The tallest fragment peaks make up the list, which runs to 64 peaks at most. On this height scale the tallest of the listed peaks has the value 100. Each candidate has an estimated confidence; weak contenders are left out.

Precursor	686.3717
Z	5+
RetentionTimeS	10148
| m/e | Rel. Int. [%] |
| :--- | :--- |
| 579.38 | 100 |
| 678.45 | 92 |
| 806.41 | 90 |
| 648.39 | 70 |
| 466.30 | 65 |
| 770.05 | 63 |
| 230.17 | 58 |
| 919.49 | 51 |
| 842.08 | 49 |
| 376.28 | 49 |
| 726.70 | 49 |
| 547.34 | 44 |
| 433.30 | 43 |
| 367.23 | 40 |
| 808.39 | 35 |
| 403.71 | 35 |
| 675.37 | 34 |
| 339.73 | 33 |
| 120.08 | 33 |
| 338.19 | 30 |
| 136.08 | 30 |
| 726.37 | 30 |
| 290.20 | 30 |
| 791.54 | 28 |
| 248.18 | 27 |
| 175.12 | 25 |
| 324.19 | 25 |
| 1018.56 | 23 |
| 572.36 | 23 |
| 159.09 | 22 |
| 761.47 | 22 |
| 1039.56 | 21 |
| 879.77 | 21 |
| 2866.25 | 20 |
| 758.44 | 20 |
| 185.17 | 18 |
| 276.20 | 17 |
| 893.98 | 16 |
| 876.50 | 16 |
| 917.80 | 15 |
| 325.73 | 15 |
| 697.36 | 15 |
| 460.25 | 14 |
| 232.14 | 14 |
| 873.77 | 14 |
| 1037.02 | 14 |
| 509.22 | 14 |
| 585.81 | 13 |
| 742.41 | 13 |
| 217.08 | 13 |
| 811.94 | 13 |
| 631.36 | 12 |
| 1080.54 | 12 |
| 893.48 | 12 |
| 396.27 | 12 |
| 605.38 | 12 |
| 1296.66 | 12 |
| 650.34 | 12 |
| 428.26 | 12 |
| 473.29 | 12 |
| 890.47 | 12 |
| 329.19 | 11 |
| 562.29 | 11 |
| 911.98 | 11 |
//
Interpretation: (tmt)-HVLVILTDMSSYAEALREVSAAREEVPGR
Conf.: confident
PTMs: a TMT 6/10/11-plex tag on the N-terminus | Calculated mass: 3426.8132 Da | Mass error: +2.6 ppm | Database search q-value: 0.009 | Neutral mass: 3426.822 Da | Residues whose order the peaks leave open: S11-R17, V19-E25
Identified fragments: 136.08 -> Imm-Y | 175.12 -> y1 | 217.08 -> internal-TD | 230.17 -> cleaved tag | 232.14 -> y2 | 290.20 -> b3++ | 329.19 -> y3 | 339.73 -> b4++ | 367.23 -> b1 | 396.27 -> b5++ | 428.26 -> y4 | 466.30 -> b2 | 579.38 -> b3 | 585.81 -> y11++ | 650.34 -> y12++ | 678.45 -> b4 | 697.36 -> y19+++ | 726.37 -> y20+++ | 726.70 -> y20+++ 13C | 770.05 -> y21+++ | 791.54 -> b5 | 808.39 -> y22+++ | 811.94 -> y15-NH3++ | 842.08 -> y23+++ | 879.77 -> y24+++ | 911.98 -> y17-NH3++ | 1037.02 -> y19-NH3++ | 1080.54 -> y20-NH3++

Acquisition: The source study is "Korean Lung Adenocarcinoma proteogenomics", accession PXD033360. The sample under study is from Homo sapiens. Sample conditions: material: lung tissue; clinical group: never-smoker lung adenocarcinoma without EGFR or ALK alteration; extract: tryptic peptides, high-pH reversed-phase fraction, global proteome; fraction: 23. Proteins were cut into peptides with trypsin. The mass spectrometer used was Q Exactive, with HCD as the fragmentation method.